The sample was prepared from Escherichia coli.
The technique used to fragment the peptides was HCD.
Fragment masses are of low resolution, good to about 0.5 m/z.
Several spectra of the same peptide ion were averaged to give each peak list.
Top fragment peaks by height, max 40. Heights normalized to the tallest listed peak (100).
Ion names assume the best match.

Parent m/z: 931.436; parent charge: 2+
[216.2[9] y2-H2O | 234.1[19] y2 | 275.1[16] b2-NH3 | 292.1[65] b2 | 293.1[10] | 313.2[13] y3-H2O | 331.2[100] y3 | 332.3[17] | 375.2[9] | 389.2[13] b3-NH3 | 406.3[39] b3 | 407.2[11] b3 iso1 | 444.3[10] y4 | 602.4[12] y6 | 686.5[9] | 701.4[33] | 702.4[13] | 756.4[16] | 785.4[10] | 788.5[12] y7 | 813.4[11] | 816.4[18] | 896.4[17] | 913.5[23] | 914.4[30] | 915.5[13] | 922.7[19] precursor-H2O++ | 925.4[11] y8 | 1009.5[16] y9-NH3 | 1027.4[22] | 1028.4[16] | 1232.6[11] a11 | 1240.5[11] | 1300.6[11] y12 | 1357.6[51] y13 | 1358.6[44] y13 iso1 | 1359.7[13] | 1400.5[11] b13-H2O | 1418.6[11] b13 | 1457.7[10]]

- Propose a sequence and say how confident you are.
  {"YQNVGGGC(+57.02)THWGTIPSK": "99%"}

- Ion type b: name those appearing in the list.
  b2, b3 and b13.

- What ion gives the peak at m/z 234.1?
  The m/z 234.1 peak is y2, meaning the last 2 residues (SK), charge 1+.